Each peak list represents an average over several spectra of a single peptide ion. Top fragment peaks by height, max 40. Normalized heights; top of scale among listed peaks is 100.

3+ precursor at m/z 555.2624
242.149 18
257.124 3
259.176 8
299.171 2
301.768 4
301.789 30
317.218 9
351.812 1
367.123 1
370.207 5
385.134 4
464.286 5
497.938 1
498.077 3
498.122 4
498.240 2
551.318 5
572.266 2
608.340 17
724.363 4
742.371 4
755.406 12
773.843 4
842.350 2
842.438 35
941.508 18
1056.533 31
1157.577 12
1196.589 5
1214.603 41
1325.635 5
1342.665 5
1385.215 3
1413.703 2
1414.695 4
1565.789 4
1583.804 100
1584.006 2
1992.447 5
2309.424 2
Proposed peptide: GLAQGT(+79.97)DVSFGSFGLK
How sure: almost certain, 98%
Modified residues: phosphorylation on T6
Matched intensity: 40%
Bonds covered: 10 of 15
Organism: Escherichia coli
Stretches of unproven order: G1-A3, G5-T6, G14-K16
Fragment assignments: 317.218 is y(3); 464.286 is y(4); 551.318 is y(5); 608.340 is y(6); 755.406 is y(7); 842.438 is y(8); 941.508 is y(9); 1056.533 is y(10); 242.149 is b(3); 370.207 is b(4); 1196.589 is y(12)-H3PO4; 724.363 is b(8)-H3PO4; 257.124 is int. AQG

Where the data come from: The sample was sourced from Escherichia coli. Fragmentation | HCD.